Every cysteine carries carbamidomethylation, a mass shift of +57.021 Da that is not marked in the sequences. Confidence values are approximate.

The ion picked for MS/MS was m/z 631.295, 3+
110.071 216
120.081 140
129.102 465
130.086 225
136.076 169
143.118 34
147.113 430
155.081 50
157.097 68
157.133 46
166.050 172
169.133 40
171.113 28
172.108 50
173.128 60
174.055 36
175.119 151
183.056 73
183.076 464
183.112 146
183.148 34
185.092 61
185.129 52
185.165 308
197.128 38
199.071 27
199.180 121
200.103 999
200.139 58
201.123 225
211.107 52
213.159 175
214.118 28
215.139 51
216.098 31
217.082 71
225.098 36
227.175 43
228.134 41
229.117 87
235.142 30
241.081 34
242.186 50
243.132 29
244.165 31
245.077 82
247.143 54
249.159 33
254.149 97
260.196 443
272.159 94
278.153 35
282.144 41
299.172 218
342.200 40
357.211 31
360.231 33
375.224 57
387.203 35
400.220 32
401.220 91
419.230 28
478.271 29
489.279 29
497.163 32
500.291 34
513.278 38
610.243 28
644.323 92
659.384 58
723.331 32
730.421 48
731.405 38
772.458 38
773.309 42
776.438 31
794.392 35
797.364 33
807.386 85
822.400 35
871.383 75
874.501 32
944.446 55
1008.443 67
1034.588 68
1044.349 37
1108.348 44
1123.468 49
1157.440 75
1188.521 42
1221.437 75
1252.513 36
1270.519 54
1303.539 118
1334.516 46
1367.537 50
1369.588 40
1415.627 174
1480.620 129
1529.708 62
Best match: AQVILDEDHYGM[+15.9949]EDIK
Confidence: 99%
Modified residues: oxidation on M12 | Chemical formula: C81H126N20O30S | Calculated monoisotopic mass: 1890.8669 Da | Intensity explained: 65% | Backbone bonds with an ion: 11 of 15 | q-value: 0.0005 | Termini: one end was not made by the enzyme | Stretches of unproven order: A1-Q2, Y10-E13
Peak identities: Imm-H (110.071), y(1)-H2O (129.102), y(1)-NH3 (130.086), Imm-Y (136.076), y(1) (147.113), a(2) (172.108), b(2)-NH3 (183.076), internal VI-CO (185.165), internal IL-CO (199.180), b(2) (200.103), internal QV-CO (200.139), internal LD-CO (201.123), internal VI (213.159), internal DE-CO (217.082), internal IL (227.175), internal QV (228.134), internal LD (229.117), y(2)-H2O (242.186), internal DE (245.077), y(2) (260.196), b(3)-NH3 (282.144), b(3) (299.172), internal ILD (342.200), y(3)-H2O (357.211), y(3) (375.224), internal DEDH (497.163), y(6)-CH4SO (644.323), y(13)^2 (797.364), y(7)-CH4SO (807.386), y(7) (871.383), y(8)-CH4SO (944.446), y(8) (1008.443), y(9) (1123.468), y(10)-CH4SO (1188.521), y(10) (1252.513), y(11)-CH4SO (1303.539), y(11) (1367.537), y(12) (1480.620), y(13)-CH4SO (1529.708)

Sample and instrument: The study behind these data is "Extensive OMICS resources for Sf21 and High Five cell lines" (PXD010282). The study's record names Spodoptera frugiperda and Trichoplusia ni. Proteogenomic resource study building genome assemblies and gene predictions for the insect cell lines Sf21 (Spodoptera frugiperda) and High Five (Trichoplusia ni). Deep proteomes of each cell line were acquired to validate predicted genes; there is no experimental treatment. The sample: strain: Sf21; material: cells; extract: tryptic peptides, high pH reversed-phase prefractionated; method: MaxQuant Andromeda peak list, HCD FTMS. Digestion of the proteins employed trypsin. The software merged each recognised isotope cluster into one peak at charge 1.